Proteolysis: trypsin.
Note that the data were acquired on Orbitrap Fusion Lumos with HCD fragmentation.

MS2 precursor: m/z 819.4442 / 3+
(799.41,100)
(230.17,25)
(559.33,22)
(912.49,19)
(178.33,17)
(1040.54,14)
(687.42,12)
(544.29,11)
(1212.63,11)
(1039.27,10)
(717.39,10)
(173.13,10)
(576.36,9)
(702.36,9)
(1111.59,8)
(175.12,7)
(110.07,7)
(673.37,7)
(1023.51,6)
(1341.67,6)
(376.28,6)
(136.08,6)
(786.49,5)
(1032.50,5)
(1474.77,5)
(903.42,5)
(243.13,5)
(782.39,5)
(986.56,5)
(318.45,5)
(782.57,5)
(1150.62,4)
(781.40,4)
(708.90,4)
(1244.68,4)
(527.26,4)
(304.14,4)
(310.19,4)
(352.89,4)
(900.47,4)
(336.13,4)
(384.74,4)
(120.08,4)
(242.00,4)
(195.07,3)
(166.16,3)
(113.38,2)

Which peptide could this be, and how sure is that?
1. TLDK(tmt)VSLEETAQLPSAPQGSR (99%)

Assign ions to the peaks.
175.12: y1 +R, 544.29: y5, 702.36: y7 +SA, 799.41: y8 +P, 912.49: y9 +L, 1040.54: y10 +Q, 1111.59: y11 +A, 1212.63: y12 +T, 1341.67: y13 +E, 687.42: b4, 786.49: b5 +V, 1244.68: b9, 673.37: b10^2 +T, 708.90: b11^2 +A, 527.26: y5-17, 781.40: y8-18, 1023.51: y10-17, 384.74: b5-18^2, 243.13: internal LE, 230.17: tag ion

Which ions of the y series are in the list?
y1, y5, y7, y8, y9, y10, y11, y12 and y13.

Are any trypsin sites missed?
The peptide has 1, after K4.

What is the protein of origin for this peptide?
Partner of Y14 and mago (PYM1, Q9BRP8), residues 112 to 132.